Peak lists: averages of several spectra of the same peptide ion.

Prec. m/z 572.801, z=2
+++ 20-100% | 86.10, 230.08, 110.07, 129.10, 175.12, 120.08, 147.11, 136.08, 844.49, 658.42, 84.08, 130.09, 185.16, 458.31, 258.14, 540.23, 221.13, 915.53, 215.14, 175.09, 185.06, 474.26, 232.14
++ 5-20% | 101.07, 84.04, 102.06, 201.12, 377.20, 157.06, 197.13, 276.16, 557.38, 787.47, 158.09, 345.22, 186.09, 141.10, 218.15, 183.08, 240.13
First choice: NN(deam)AGETVLLGR, probability 0.65; or N(deam)NAGETVLLGR, probability 0.35
Protein match: Bifunctional aspartokinase/homoserine dehydrogenase 2 (metL, P00562)
Position in protein: 197-207
Explained peaks (first sequence): 84.04 -> E-H2O immonium, 86.10 -> L/I immonium, 102.06 -> E immonium, 158.09 -> y1-NH3, 175.12 -> y1, 230.08 -> b2, 232.14 -> y2, 345.22 -> y3, 458.31 -> y4, 557.38 -> y5, 658.42 -> y6, 787.47 -> y7, 844.49 -> y8, 915.53 -> y9

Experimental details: Species: Escherichia coli. MS/MS fragmentation: HCD.